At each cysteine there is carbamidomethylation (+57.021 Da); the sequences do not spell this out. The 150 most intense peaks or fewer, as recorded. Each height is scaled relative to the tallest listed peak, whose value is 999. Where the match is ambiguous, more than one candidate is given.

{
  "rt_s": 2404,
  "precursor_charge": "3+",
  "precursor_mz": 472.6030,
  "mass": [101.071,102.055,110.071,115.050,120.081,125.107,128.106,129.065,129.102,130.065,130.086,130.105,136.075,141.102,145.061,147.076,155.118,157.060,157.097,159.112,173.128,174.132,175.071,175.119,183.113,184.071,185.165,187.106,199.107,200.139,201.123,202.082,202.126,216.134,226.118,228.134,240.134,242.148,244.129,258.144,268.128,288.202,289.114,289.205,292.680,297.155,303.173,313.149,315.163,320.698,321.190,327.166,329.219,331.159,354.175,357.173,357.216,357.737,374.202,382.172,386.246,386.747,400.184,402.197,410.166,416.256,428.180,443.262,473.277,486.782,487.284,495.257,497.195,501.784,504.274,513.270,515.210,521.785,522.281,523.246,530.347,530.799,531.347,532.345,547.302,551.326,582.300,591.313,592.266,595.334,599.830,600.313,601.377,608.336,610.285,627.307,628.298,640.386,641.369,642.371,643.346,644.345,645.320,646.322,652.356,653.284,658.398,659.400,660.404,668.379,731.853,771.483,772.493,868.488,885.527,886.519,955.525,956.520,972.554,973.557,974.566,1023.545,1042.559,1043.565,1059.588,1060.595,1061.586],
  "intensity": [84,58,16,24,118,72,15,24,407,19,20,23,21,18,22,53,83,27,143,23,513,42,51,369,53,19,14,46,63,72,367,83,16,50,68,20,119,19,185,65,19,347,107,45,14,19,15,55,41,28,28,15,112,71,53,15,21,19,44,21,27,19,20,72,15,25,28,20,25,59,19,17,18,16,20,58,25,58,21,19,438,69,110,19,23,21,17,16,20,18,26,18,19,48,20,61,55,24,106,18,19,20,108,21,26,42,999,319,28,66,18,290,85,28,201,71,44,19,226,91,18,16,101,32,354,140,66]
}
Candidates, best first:
  LSGVSSNIQK[+114.0429]LR, probability 0.99
Mods: a diglycine remnant of ubiquitin on K10 | Monoisotopic mass: 1414.7892 Da | Mass error: -1.4 ppm | Cleavages seen: 9 of 11 | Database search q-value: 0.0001 | Taxon: Mus musculus | Order not fixed by the main ion series: L1-S2, Q9-K10
Peak identities: y1 175.119; y2 288.202; y4 658.398; y5 771.483; y5++ 386.246; y6 885.527; y6++ 443.262; y7 972.554; y7++ 486.782; y8 1059.588; y10++ 608.336; b2 201.123; b3 258.144; b4 357.216; b7 645.320; y4-H2O 640.386; y4-NH3 641.369; y4-NH3++ 321.190; y7-NH3 955.525; y8-NH3 1042.559; y8-NH3++ 521.785; y10-NH3++ 599.830; y11-NH3++ 643.346; b2-H2O 183.113; b3-H2O 240.134; b6-H2O 513.270; b7-H2O 627.307; b7-NH3 628.298; a2 173.128; a4 329.219; internal-GV-CO 129.102; internal-SG 145.061; internal-SS-CO 147.076; internal-SS-H2O 157.060; internal-GV 157.097; internal-VS-CO 159.112; internal-SS 175.071; internal-SN-H2O 184.071; internal-VS 187.106; internal-NI-CO 200.139; internal-SN 202.082; internal-SGV-H2O 226.118; internal-NI 228.134; internal-IQ 242.148; internal-SGV 244.129; internal-SSN 289.114; internal-SNI-H2O 297.155; internal-SNI 315.163; internal-SGVS 331.159; internal-SSNI 402.197; imm Q 101.071; internal-GV-CO iso1 130.105; a2 iso1 174.132; b2 iso1 202.126; y2 iso1 289.205; y5++ iso1 386.747; y7++ iso1 487.284; y4-NH3 iso1 642.371; b7 iso1 646.322; y4 iso1 659.400; y4 iso2 660.404; y5 iso1 772.493; y7-NH3 iso1 956.520; y7 iso1 973.557; y7 iso2 974.566; y8-NH3 iso1 1043.565; y8 iso1 1060.595

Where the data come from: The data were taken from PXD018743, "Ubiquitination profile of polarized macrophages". The sample material stems from Mus musculus. The enzyme used for digestion was trypsin. MS/MS on Q Exactive, fragmentation by HCD.